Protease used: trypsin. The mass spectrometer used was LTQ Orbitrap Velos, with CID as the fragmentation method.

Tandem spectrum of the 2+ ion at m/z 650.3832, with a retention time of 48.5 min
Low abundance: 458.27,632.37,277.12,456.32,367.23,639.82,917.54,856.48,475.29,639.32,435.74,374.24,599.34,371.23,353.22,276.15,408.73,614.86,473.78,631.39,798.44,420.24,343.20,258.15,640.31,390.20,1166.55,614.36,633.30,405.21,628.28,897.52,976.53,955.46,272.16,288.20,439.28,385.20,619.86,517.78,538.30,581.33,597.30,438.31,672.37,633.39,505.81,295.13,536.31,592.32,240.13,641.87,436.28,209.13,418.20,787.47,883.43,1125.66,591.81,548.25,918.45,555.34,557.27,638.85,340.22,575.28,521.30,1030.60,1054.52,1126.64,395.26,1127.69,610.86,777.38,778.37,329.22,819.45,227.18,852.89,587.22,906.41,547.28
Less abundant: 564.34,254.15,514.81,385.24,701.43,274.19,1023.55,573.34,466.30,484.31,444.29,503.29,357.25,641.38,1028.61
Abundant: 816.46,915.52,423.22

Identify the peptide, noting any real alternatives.
#1 ATVIVDKEGIVR (99%)

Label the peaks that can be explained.
  240.13 internal KE-H2O
  254.15 b3-H2O
  258.15 internal KE
  272.16 b3
  274.19 y2
  343.20 internal VDK
  357.25 a4
  367.23 b4-H2O
  385.24 b4
  408.73 y7^2
  444.29 y4
  456.32 a5
  458.27 y8^2
  466.30 b5-H2O
  484.31 b5
  505.81 y9-H2O^2
  514.81 y9^2
  555.34 y10-H2O^2
  564.34 y10^2
  573.34 y5
  581.33 b6-H2O
  599.34 b6
  614.86 y11^2
  641.38 prec-H2O^2
  641.87 prec-NH3^2
  701.43 y6
  798.44 y7-H2O
  816.46 y7
  856.48 b8
  897.52 y8-H2O
  915.52 y8
  1028.61 y9
  1125.66 b11

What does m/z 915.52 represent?
m/z: 915.52 | Ion: y8 | Description: the last 8 residues (VDKEGIVR), charge 1+

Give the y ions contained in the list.
y2, y4, y5, y6, y7, y8, y9, y10 and y11.

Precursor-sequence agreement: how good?
Against the calculated m/z of 650.3852, the error is -3.0 ppm.

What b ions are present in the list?
b3, b4, b5, b6, b8 and b11.